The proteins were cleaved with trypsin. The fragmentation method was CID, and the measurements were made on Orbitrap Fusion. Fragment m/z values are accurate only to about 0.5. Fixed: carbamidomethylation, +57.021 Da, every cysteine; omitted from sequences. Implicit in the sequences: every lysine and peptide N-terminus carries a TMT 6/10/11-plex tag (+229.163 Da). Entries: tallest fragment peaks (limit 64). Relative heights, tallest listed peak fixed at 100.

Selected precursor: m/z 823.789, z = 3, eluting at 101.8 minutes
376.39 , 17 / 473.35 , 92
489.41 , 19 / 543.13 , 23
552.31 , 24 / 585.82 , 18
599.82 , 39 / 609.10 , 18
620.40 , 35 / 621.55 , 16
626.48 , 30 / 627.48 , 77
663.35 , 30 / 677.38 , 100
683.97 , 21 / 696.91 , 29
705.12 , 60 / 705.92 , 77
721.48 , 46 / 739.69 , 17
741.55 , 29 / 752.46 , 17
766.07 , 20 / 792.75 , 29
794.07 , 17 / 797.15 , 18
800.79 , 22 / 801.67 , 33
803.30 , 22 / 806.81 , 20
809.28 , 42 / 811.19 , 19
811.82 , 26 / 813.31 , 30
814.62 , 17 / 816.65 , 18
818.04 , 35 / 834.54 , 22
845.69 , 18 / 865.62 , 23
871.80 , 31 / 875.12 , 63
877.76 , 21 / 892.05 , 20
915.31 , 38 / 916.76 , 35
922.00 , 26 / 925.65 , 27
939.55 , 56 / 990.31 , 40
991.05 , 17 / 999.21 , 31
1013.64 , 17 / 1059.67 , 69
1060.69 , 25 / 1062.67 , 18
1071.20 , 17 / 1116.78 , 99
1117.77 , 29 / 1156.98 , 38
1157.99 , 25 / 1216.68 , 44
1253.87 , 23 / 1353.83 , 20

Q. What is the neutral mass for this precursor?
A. Mass (neutral) 2468.345 Da, computed as (m/z − 1.00728) × 3.

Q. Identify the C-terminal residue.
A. Lysine, written K.

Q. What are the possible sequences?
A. VQFHTCTIHGPQLTFPK (very strong)

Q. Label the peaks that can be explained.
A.
y1: 376.39
y2: 473.35
b7++: 552.31
b8-H2O++: 599.82
b8++: 609.10
y3: 620.40
y3 isotope: 621.55
y9++: 627.48
b9++: 677.38
y10++: 683.97
b10-H2O++: 696.91
b10++: 705.92
y4: 721.48
b4: 741.55
y12++: 814.62
parent-H2O+++: 818.04
y5: 834.54
b13++: 875.12
b14++: 925.65
b15++: 999.21
y7: 1059.67
y7 isotope: 1060.69
y16++: 1071.20
y8: 1116.78
y8 isotope: 1117.77
b8: 1216.68
y9: 1253.87
b9: 1353.83

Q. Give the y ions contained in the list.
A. y1, y2, y3, y4, y5, y7, y8, y9, y10, y12 and y16.